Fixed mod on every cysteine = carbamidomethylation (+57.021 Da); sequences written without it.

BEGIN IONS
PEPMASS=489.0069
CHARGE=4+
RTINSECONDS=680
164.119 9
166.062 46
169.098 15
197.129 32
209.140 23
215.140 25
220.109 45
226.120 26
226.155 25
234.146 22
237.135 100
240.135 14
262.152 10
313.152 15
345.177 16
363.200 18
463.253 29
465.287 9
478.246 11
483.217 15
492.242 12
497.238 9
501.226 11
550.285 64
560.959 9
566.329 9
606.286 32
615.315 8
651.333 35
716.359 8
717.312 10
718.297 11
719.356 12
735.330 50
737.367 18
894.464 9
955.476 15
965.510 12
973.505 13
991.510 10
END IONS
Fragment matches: {"y2 +SK": 234.15, "y4 +TQ": 463.25, "y5 +S": 550.29, "y6 +T": 651.33, "y9 +AAT": 894.46, "y10 +P": 991.51, "b2 +VH": 237.14, "b7": 737.37, "y3-NH3": 345.18, "y10-H2O": 973.51, "b7-H2O": 719.36, "a2": 209.14, "int(PA)": 169.10, "int(PQ)": 226.12, "int(PK)": 226.16, "int(PAA)": 240.14, "int(PQS)": 313.15, "int(PKPAA)": 465.29, "int(PKPAAT)": 566.33}
Ranked matches:
1) VHPQSSTPKPAATTSTQSK 0.90
Elemental formula: C82H137N25O30
Monoisotopic mass: 1951.9963 Da
Bonds covered: 8 of 18
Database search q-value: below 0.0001
Residues the ladder does not order: V1-H2, P3-T7, P8-K9, A11-T13, T16-Q17, S18-K19

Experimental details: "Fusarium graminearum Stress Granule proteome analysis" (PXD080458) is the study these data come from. The sample comes from Fusarium graminearum. The peptides come from proteins digested with trypsin. The data come from Q Exactive.